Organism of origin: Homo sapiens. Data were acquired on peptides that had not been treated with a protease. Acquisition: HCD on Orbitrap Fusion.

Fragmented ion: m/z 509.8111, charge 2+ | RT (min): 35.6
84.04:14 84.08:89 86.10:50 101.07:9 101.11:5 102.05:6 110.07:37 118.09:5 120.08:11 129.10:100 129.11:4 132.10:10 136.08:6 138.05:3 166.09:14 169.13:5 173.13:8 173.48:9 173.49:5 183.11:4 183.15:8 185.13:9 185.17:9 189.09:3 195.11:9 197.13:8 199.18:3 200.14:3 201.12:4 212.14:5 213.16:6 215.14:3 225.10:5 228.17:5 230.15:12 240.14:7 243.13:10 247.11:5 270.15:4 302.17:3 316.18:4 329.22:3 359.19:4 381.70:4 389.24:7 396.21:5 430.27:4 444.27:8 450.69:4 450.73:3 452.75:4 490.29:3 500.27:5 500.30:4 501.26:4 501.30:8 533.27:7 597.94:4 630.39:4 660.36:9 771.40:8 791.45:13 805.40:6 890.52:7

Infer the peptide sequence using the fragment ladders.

The precursor is at m/z 509.8111, its charge is 2+, and its neutral mass is 1017.608 Da.

The y series is read from the C-terminus and starts from water plus a proton (19.018):
y1 132.10: +113.08 = L/I
y3 389.24: +257.14 = maybe E + K, or R + T; order not shown
y4 490.29: +101.05 = T
y 791.45: +301.16 = residues not identified by this step
y 890.52: +99.07 = V
Spacing between the final y ion and MH+: 128.09 = K

Reading the b ions from the N-terminus, with a proton (1.007) as the start:
b2 228.17: +227.16 = maybe K + V; order not shown
b3 329.22: +101.05 = T
b4 430.27: +101.05 = T
b6 630.39: +200.12 = maybe L/I + S, or T + V; order not shown
The last b ion falls 370.21 short of MH+ minus water, which corresponds to residues not identified by this step

The complement of y 490.29 lies 99.06 from b 430.27: V

So far the sequence reads KVTTVT[gap 257.14]L, with masses in place of the unread parts. Read L as L or I.

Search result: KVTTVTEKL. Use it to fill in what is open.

EK weighs 257.138, for the gap of 257.14.
Its calculated mass is 1017.607 Da, and the precursor gives 1017.608.

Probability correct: 98%
Annotated peaks: 132.10: y1 | 389.24: y3 | 490.29: y4 | 791.45: y7 | 890.52: y8 | 228.17: b2 | 329.22: b3 | 430.27: b4 | 630.39: b6 | 444.27: b8^2+ | 101.11: a1 | 501.30: precursor-NH3^2+ | 84.04: Imm-E-H2O | 84.08: Imm-K-NH3 | 86.10: Imm-L/I | 102.05: Imm-E